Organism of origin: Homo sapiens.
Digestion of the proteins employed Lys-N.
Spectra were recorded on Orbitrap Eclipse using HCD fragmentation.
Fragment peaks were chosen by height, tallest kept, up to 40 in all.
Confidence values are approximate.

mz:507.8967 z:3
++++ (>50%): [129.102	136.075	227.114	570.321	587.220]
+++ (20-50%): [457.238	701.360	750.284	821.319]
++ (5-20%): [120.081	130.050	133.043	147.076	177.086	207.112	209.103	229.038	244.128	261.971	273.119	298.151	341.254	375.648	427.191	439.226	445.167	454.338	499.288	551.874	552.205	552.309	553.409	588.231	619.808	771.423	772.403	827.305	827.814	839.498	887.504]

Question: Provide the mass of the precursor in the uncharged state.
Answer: Result 1520.668 Da; calc: (m/z − 1.00728) × 3.

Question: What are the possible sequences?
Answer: KAAADLMAYC(cam)EAHA, 0.99

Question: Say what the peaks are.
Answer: 570.321 b6, 136.075 immonium Y, 587.220 y5, 227.114 y2, 750.284 y6, 821.319 y7, 701.360 b7, 457.238 b5, 298.151 y3, 427.191 y4, 772.403 b8, 375.648 y6++, 133.043 immonium C(cam), 209.103 y2-H2O, 439.226 b5-H2O, 552.309 b6-H2O

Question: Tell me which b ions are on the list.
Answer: b5, b6, b7 and b8.

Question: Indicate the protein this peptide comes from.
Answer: Guanine nucleotide-binding protein G(I)/G(S)/G(O) subunit gamma-2 (GNG2, P59768), residues 32 to 45.

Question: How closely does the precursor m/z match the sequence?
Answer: Theoretical m/z 507.8990; mass error -4.5 ppm.

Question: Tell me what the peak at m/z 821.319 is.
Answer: m/z 821.319 is assigned as y7, that is, the last 7 residues (AYCEAHA), charge 1+.